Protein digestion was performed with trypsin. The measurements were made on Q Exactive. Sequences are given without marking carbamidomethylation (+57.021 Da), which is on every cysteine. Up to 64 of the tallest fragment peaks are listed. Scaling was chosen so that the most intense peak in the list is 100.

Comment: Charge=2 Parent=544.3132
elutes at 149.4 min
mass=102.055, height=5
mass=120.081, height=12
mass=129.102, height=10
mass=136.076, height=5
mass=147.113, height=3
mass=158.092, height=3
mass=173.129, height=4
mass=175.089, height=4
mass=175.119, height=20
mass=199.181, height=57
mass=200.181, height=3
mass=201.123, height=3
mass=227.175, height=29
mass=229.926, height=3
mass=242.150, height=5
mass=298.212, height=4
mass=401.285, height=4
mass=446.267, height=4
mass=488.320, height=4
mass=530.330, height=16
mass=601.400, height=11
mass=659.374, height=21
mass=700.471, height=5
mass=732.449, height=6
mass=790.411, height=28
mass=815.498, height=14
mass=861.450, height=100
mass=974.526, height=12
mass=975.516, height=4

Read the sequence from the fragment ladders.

The 2+ precursor at m/z 544.3132 corresponds to a neutral mass of 1086.612 Da.

Series: y; read from: C-terminus; start: water plus a proton (19.018):
y1 175.119: +156.101 = R
y3 401.285: +226.166 = a gap consistent with L/I + L/I
y4 530.330: +129.045 = E
y5 659.374: +129.044 = E
y6 790.411: +131.037 = M
y7 861.450: +71.039 = A
y8 974.526: +113.076 = L/I
From the last y ion to the intact peptide (MH+): 113.09 = L/I

b ions, from the N-terminus, starting at a proton (1.007):
b2 227.175: +226.168 = a gap consistent with L/I + L/I
b3 298.212: +71.037 = A

What the steps support is LLAMEE[gap 226.166]R; they leave the rest open. Read L as L or I.

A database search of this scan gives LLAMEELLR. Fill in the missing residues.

Gap 226.166 -> LL (226.168)
The peptide's calculated mass is 1086.611 Da.

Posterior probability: 0.99
Fragment annotation:
y1+	175.119
y3+	401.285
y4+	530.330
y5+	659.374
y6+	790.411
y7+	861.450
y8+	974.526
b2+	227.175
b3+	298.212
y1-NH3+	158.092
a2+	199.181
imm E	102.055
a2+ isotope	200.181